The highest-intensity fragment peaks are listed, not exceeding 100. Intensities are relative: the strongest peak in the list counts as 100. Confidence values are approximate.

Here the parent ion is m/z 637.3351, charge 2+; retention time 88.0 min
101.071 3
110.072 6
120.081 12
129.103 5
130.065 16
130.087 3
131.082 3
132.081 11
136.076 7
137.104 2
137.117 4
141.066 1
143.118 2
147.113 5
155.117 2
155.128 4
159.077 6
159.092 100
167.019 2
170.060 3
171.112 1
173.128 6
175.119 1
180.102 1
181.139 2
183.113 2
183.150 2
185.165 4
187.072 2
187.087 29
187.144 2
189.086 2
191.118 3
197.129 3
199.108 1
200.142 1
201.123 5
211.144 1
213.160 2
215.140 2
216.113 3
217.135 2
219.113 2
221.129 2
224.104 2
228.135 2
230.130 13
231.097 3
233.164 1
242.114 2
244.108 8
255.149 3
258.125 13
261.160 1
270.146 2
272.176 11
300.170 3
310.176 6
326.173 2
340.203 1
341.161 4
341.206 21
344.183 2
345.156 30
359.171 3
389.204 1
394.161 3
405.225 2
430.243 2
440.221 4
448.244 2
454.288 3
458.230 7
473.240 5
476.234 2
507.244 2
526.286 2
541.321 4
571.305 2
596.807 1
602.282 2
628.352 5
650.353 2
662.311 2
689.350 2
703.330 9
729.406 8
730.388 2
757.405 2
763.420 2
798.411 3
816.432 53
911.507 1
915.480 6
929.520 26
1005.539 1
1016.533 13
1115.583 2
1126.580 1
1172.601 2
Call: TGWISTSSIWK[+8.0142] 99%
Elemental formula: C53[13C]6H88N12[15N]2O17
Theoretical neutral mass: 1272.6594 Da
Share of listed intensity explained: 54%
Protein: Isoleucine--tRNA ligase, mitochondrial (IARS2, Q9NSE4)
Location: 861-871
Protein's organism: Homo sapiens
Measured neutral mass: 1272.656 Da
What each peak is: 155.128 y1 | 341.206 y2 | 454.288 y3 | 541.321 y4 | 628.352 y5 | 729.406 y6 | 816.432 y7 | 929.520 y8 | 1115.583 y9 | 1172.601 y10 | 159.077 b2 | 345.156 b3 | 137.117 y1-H2O | 798.411 y7-H2O | 911.507 y8-H2O | 141.066 b2-H2O | 440.221 b4-H2O | 131.082 a2 | 173.128 int IS-CO | 183.113 int IS-H2O | 189.086 int ST | 201.123 int IS | 216.113 int GW-CO | 244.108 int GW | 272.176 int WI-CO | 300.170 int WI | 389.204 int ISTS | 159.092 imm W

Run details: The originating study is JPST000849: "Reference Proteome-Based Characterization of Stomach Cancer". This one is from Homo sapiens. Sample conditions: strain: SNU-1; material: cells; health: stomach cancer; fraction: fraction 7. Digestion: trypsin. How were the spectra acquired? On Q Exactive, using HCD.